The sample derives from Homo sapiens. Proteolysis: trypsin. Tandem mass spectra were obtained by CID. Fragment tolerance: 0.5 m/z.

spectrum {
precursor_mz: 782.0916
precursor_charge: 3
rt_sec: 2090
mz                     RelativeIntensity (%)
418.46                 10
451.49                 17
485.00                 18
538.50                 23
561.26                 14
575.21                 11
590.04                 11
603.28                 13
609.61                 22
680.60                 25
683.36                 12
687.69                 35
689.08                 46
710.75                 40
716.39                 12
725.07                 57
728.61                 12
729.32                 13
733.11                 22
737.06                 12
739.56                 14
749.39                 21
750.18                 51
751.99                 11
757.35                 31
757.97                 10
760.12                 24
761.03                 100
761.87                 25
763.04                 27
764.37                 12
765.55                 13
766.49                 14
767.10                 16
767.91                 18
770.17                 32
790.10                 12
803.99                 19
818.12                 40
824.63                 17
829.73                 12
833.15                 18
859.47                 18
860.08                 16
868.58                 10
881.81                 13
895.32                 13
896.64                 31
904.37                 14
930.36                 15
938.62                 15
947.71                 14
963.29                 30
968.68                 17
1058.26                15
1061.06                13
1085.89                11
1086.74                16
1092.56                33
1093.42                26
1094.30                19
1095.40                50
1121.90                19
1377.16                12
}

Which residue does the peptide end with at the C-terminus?
Residue: lysine (K).

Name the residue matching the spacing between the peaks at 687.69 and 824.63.
They sit 136.94 apart, and that matches histidine (H) (residue mass 137.06).

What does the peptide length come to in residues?
The peptide is 18 residues long.

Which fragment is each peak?
451.49 (y(1) +K(tmtpro)), 538.50 (y(2) +S), 609.61 (y(3) +A), 710.75 (y(4) +T), 896.64 (y(5) +W), 1121.90 (y(8) +PGA), 590.04 (y(9)^2 +G), 1377.16 (y(11) +PT), 689.08 (y(11)^2), 761.03 (y(13)^2 +GS), 829.73 (y(14)^2 +H), 963.29 (y(17)^2 +APV), 687.69 (b(4)), 824.63 (b(5) +H), 881.81 (b(6) +G), 968.68 (b(7) +S), 725.07 (b(13)^2), 818.12 (b(14)^2 +W), 868.58 (b(15)^2 +T), 904.37 (b(16)^2 +A), 947.71 (b(17)^2 +S), 575.21 (b(9)-H2O^2), 895.32 (b(16)-H2O^2)

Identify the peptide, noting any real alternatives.
  (tmtpro)-DAPVHGSPTGPGAWTASK(tmtpro)	0.99